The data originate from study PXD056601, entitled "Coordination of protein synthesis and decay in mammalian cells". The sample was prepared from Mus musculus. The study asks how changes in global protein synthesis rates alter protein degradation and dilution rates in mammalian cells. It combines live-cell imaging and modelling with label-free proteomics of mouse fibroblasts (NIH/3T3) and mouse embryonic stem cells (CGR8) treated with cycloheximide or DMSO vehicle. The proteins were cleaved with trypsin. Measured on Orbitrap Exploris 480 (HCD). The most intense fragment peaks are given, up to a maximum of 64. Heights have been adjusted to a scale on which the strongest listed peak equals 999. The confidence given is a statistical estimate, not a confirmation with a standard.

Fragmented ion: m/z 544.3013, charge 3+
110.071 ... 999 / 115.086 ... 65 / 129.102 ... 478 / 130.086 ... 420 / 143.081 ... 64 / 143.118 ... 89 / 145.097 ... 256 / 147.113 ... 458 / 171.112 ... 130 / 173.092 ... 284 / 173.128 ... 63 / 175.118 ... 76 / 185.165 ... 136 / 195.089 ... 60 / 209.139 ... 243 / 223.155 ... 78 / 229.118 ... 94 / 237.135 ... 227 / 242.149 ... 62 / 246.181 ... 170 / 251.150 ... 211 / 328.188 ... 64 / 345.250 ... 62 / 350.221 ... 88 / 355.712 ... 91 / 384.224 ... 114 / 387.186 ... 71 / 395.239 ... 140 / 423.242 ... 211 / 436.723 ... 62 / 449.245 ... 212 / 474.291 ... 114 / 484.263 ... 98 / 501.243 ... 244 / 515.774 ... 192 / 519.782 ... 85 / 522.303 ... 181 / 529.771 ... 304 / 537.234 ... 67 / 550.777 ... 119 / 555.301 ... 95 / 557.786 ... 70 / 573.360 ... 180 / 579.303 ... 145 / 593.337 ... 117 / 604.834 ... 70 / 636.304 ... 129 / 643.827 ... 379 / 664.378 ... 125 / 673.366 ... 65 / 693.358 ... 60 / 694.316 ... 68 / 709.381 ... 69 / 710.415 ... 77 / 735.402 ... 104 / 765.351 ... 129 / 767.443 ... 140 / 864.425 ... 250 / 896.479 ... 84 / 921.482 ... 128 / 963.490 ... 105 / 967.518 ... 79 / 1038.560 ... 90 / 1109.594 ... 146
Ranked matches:
1) TALHVAAAEGHVEVVK | confident
Mods: none
Monoisotopic mass: 1629.8839 Da
Mass error: -1.1 ppm
Intensity explained: 77%
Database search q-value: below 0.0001
Species: Mus musculus
Precursor neutral mass: 1629.882 Da
Peak annotations: 147.11: y1, 246.18: y2, 345.25: y3, 173.13: y3^2, 474.29: y4, 573.36: y5, 710.42: y6, 355.71: y6^2, 767.44: y7, 384.22: y7^2, 896.48: y8, 967.52: y9, 484.26: y9^2, 1038.56: y10, 519.78: y10^2, 1109.59: y11, 555.30: y11^2, 604.83: y12^2, 673.37: y13^2, 449.25: y13^3, 173.09: b2, 522.30: b5, 593.34: b6, 664.38: b7, 921.48: b10, 529.77: b11^2, 579.30: b12^2, 643.83: b13^2, 693.36: b14^2, 129.10: y1-H2O, 130.09: y1-NH3, 145.10: a2, 115.09: int(AA-CO), 143.08: int(AA), 143.12: int(VA-CO), 171.11: int(VA), 195.09: int(GH), 209.14: int(HV-CO), 223.16: int(LH-CO), 229.12: int(VE), 237.14: int(HV), 242.15: int(VAA), 251.15: int(LH), 328.19: int(VEV), 110.07: imm. H